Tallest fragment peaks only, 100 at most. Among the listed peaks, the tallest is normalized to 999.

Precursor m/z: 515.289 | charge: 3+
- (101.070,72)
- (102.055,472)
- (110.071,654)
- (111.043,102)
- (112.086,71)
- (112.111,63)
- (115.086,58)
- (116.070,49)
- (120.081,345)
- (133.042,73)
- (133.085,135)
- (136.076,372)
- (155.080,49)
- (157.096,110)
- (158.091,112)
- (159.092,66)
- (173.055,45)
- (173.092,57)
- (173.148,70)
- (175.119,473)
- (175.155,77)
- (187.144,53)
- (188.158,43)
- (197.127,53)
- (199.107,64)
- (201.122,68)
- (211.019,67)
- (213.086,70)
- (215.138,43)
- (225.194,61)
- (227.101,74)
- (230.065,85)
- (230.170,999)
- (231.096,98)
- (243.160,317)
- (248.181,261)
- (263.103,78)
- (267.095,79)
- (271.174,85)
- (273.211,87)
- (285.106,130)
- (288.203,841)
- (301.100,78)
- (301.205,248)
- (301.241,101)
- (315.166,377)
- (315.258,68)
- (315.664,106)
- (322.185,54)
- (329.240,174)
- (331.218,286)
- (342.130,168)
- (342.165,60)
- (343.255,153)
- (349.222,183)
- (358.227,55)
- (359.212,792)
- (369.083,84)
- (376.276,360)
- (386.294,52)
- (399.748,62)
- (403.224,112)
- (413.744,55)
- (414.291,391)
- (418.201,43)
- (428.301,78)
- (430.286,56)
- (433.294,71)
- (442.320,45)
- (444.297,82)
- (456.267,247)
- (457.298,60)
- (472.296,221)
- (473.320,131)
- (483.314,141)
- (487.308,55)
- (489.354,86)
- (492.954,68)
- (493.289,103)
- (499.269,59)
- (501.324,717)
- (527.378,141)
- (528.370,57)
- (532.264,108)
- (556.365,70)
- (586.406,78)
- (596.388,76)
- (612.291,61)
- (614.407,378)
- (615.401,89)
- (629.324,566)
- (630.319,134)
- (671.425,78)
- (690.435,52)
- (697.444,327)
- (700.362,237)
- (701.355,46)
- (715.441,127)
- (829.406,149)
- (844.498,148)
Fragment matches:
175.119,y1+
288.203,y2+
629.324,y5+
315.166,y5++
700.362,y6+
829.406,y7+
301.205,b1+
414.291,b2+
501.324,b3+
614.407,b4+
844.498,b6+
158.091,y1-NH3+
271.174,y2-NH3+
483.314,b3-H2O+
697.444,b5-H2O+
273.211,a1+
386.294,a2+
342.130,internal-PED
102.055,immonium E
112.086,immonium R-NH3
230.170,intact tag
Possible peptides:
1) (+229.16)-ALSLTEAPEDLR - 99%
Molecular formula: C64[13C]4H115N16[15N]O23; Theoretical neutral mass: 1542.8456 Da; Bonds covered: 9 of 11; Measured neutral mass: 1542.845 Da; Termini: one end was not made by the enzyme

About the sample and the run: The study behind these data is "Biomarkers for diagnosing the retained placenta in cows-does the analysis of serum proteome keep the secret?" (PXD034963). The origin of the sample is Bos taurus. The study asked whether the serum proteome of dairy cows reveals biomarkers of retained placenta. Serum collected 12-24 h after calving from 9 cows with retained placenta and 6 with physiologic puerperium was compared by TMT-labelled LC-MS/MS, with each run holding five samples plus a pooled internal standard. Experimental condition: material: serum; time: 12-24 h after calving; mixed groups: retained placenta and physiologic puerperium samples plus pooled internal standard. Digest: trypsin. MS/MS acquired on Q Exactive.